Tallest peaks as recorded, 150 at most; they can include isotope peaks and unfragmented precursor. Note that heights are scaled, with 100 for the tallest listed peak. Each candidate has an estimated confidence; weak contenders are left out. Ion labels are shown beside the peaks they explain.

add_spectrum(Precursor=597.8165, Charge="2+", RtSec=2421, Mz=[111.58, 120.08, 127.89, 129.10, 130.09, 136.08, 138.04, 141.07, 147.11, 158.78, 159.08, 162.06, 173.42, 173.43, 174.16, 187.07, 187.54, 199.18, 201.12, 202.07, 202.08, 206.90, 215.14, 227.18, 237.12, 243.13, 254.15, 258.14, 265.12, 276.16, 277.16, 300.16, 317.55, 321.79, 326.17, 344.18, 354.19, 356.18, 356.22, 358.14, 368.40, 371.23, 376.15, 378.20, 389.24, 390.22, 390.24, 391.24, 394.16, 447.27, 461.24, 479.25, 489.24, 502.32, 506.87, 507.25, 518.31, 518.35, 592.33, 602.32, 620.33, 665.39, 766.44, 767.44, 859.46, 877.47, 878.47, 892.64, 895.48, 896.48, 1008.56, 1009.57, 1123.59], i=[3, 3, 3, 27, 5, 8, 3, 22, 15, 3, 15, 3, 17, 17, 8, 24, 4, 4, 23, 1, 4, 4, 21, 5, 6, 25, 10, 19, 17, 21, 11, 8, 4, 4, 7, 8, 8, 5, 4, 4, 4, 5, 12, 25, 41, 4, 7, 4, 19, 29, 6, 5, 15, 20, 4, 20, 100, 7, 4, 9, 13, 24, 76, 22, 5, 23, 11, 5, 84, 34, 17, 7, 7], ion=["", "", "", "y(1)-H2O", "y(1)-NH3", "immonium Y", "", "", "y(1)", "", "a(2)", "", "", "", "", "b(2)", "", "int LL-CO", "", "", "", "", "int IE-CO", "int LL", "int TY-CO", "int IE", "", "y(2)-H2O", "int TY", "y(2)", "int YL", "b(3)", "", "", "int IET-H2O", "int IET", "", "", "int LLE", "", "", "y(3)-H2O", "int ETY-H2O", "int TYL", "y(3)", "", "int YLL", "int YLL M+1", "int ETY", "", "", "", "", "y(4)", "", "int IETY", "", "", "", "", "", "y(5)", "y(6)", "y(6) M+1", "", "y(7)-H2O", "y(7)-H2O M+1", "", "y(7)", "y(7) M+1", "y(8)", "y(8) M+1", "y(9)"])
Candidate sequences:
1. ADIETYLLEK: confident, 99%
PTMs: none
Molecular formula: C54H87N11O19
Calculated monoisotopic mass: 1193.6180 Da
Mass error: +0.4 ppm
Intensity explained: 66%
Cleavages seen: 9 of 9
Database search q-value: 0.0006
Precursor neutral mass: 1193.618 Da
Residues the ladder does not order: none

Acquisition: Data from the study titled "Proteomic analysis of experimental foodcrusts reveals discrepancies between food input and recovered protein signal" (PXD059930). Protease: trypsin. Instrument: Orbitrap Fusion; fragmentation: HCD.